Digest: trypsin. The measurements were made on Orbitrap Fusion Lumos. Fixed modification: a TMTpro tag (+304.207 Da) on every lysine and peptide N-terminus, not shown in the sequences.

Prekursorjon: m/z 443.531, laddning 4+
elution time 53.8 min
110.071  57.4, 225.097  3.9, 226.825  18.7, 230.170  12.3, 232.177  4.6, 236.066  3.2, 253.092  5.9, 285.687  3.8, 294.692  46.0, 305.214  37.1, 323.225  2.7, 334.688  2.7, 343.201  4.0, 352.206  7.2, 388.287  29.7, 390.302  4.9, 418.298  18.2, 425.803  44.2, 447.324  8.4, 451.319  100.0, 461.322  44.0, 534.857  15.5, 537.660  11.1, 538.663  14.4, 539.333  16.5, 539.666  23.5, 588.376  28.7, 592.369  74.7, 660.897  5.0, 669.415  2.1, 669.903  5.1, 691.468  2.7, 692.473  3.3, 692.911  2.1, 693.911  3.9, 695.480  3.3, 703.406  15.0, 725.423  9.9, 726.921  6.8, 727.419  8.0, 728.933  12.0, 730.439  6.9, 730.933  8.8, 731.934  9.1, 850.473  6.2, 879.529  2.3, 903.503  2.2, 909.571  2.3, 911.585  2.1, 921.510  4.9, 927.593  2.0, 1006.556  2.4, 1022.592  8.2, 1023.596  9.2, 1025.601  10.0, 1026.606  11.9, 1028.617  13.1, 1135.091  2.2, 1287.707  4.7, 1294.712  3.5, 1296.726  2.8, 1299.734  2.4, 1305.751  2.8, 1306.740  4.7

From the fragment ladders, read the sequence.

Precursor m/z 443.531, charge 4+, neutral mass 1770.095 Da.

y ladder as read from the C-terminus, with water plus a proton (19.018) as the base:
y1 451.319: +432.301 = K(+304.21)
y2 588.376: +137.057 = H
y3 703.406: +115.030 = D
y4 850.473: +147.067 = F
y5 921.510: +71.037 = A
Gap from the last y ion to MH+: 849.59 = maybe K(+304.21) + L/I, after taking off the terminal +304.21; order not shown

That gives [gap 849.59]AFDHK; these steps do not settle the rest.

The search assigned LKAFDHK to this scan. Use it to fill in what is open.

(+304.21)-LK(+304.21) weighs 849.593, for the gap of 849.59.
Calculated mass 1770.097 Da; observed 1770.095 Da.

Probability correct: 99%
Ion assignments:
H immonium 110.071
int. DH-CO 225.097
int. DH 253.092
y2++ 294.692
whole tag 305.214
y3-H2O++ 343.201
y3++ 352.206
a1+ 390.302
b1+ 418.298
b2++ 425.803
y1+ 451.319
b3++ 461.322
b4++ 534.857
y2+ 588.376
b5++ 592.369
b6++ 660.897
y3+ 703.406
y4+ 850.473
y5-H2O+ 903.503
y5+ 921.510